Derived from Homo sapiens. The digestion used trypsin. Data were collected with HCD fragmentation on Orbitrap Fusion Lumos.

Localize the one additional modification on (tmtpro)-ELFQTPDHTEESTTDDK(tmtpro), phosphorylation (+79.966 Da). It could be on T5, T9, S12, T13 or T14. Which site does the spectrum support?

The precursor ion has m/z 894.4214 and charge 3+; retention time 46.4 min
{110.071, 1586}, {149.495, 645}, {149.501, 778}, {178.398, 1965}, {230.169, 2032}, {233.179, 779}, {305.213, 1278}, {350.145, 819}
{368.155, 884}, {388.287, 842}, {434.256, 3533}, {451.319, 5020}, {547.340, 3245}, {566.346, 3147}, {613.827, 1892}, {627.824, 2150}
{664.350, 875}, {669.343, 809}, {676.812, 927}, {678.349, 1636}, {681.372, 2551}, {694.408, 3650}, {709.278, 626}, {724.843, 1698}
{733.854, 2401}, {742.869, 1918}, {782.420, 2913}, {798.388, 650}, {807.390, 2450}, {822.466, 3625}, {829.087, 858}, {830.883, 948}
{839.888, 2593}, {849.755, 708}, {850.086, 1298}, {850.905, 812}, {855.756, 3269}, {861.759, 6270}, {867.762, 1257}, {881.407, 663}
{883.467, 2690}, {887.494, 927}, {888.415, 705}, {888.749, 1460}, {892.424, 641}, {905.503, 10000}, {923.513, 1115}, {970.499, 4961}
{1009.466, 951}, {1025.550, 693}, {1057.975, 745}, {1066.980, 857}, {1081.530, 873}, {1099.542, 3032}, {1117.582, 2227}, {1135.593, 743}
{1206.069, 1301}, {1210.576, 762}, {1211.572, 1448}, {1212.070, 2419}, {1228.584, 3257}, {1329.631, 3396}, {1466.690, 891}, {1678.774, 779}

The site is T5: (tmtpro)-ELFQT(ph)PDHTEESTTDDK(tmtpro). The signal assigned to y10²⁺ at 733.854, y12²⁺ at 839.888 and y9 at 1329.631 is compatible with T5 and not with T9. The site that agrees with y6 at 970.499, y8 at 1228.584 and y9 at 1329.631 is T5 and not S12. For y6 at 970.499, y8 at 1228.584 and y9 at 1329.631, T5 gives a match and placement on T13 gives none.

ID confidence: confident
Matched peaks: 451.319 -> y1, 566.346 -> y2, 681.372 -> y3, 782.420 -> y4, 883.467 -> y5, 970.499 -> y6, 1099.542 -> y7, 1228.584 -> y8, 1329.631 -> y9, 1466.690 -> y10, 733.854 -> y10²⁺, 1678.774 -> y12, 839.888 -> y12²⁺, 434.256 -> b1, 547.340 -> b2, 694.408 -> b3, 822.466 -> b4, 676.812 -> b8²⁺, 664.350 -> y3-NH3, 1081.530 -> y7-H2O, 1210.576 -> y8-H2O, 724.843 -> y10-H2O²⁺, 830.883 -> y12-H2O²⁺, 881.407 -> y13-H3PO4²⁺, 905.503 -> b5-H3PO4, 1117.582 -> b7-H3PO4, 627.824 -> b8-H3PO4²⁺, 678.349 -> b9-H3PO4²⁺, 742.869 -> b10-H3PO4²⁺, 807.390 -> b11-H3PO4²⁺, 850.905 -> b12-H3PO4²⁺, 1009.466 -> b15-H3PO4²⁺, 1066.980 -> b16-H3PO4²⁺, 861.759 -> precursor-H3PO4³⁺, 888.415 -> precursor-H2O³⁺, 888.749 -> precursor-NH3³⁺, 350.145 -> internal PDH, 368.155 -> internal HTE, 709.278 -> internal PDHTEE, 110.071 -> Imm-H, 305.213 -> cleaved tag